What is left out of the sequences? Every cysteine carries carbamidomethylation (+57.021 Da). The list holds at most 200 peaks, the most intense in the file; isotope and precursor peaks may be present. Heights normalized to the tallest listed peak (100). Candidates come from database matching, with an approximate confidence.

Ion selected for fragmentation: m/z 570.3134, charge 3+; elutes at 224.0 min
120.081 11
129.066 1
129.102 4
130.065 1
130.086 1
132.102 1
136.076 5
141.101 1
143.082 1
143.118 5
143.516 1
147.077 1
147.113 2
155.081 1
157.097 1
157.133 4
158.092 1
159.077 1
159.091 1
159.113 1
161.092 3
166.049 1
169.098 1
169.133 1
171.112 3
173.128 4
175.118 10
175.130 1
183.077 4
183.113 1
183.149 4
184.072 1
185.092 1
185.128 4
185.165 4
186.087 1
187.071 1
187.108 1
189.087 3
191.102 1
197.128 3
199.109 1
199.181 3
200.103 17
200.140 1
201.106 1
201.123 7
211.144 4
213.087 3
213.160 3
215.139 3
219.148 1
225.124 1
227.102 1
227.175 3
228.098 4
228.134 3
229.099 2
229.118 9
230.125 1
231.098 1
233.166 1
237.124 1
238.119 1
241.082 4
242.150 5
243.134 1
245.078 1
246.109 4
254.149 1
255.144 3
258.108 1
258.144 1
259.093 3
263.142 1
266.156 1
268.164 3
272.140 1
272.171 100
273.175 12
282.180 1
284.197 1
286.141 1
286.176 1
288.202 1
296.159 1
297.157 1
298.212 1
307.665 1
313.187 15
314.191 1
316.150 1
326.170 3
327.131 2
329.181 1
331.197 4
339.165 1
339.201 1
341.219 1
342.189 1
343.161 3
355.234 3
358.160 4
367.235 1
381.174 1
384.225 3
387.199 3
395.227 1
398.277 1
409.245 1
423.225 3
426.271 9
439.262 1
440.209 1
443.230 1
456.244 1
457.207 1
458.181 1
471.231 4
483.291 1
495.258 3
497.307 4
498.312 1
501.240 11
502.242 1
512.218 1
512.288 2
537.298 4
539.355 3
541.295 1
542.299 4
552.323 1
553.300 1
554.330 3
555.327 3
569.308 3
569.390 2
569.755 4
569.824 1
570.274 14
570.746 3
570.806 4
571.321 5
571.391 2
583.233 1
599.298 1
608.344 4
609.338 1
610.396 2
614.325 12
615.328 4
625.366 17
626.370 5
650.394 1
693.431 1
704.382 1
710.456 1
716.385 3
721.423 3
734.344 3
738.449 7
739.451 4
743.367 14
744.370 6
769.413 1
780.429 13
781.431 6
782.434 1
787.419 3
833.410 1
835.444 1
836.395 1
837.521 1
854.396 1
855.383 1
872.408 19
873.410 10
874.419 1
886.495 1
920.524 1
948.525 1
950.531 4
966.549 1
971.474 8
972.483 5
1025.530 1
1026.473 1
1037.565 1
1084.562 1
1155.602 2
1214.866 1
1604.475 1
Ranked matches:
1. AQLLQALVEEINDPR (firm)
PTMs: none
Elemental formula: C74H125N21O25
Calculated monoisotopic mass: 1707.9155 Da
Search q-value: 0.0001
Stretches of unproven order: A1-Q2
Labelled peaks: 272.17 [y2+], 872.41 [y7+], 625.37 [b6+], 200.10 [b2+], 313.19 [b3+], 743.37 [y6+], 273.18 [y2+ isotope], 614.33 [y5+], 501.24 [y4+], 873.41 [y7+ isotope], 175.12 [y1+], 426.27 [b4+], 229.12 [int. VE], 971.47 [y8+], 201.12 [int. VE-CO], 738.45 [b7+], 744.37 [y6+ isotope], 972.48 [y8+ isotope], 626.37 [b6+ isotope], 242.15 [int. QL], 183.08 [b2-NH3+], 537.30 [b5-NH3+], 608.34 [b6-NH3+], 185.13 [int. AL], 185.17 [int. LV-CO], 358.16 [int. VEE], 615.33 [y5+ isotope], 157.13 [int. AL-CO], 241.08 [int. EE-H2O], 739.45 [b7+ isotope], 259.09 [int. EE], 554.33 [b5+], 721.42 [b7-NH3+], 228.13 [int. IN], 199.18 [int. LL-CO], 215.14 [int. EI-CO], 343.16 [int. IND], 355.23 [int. QLL], 227.18 [int. LL], 213.09 [int. DP], 213.16 [int. LV], 387.20 [y3+], 255.14 [y2-NH3+], 327.13 [int. NDP], 1155.60 [y10+], 854.40 [y7-H2O+], 837.52 [b8+], 874.42 [y7+ 2nd isotope], 201.11 [b2+ isotope], 855.38 [y7-NH3+], 314.19 [b3+ isotope], 296.16 [b3-NH3+], 502.24 [y4+ isotope], 710.46 [a7+], 284.20 [int. ALV], 409.25 [b4-NH3+], 1084.56 [y9+], 483.29 [int. QLLQ], 243.13 [int. EI], 200.14 [int. IN-CO], 225.12 [int. EI-H2O], 398.28 [a4+], 158.09 [y1-NH3+], 307.67 [y5++], 185.09 [int. DP-CO], 231.10 [int. EE-CO]

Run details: Experimental condition: organism: Synechococcus; treatment: cyanophage infection. Digestion was done with trypsin. The instrument was Q Exactive, and the fragmentation method was HCD.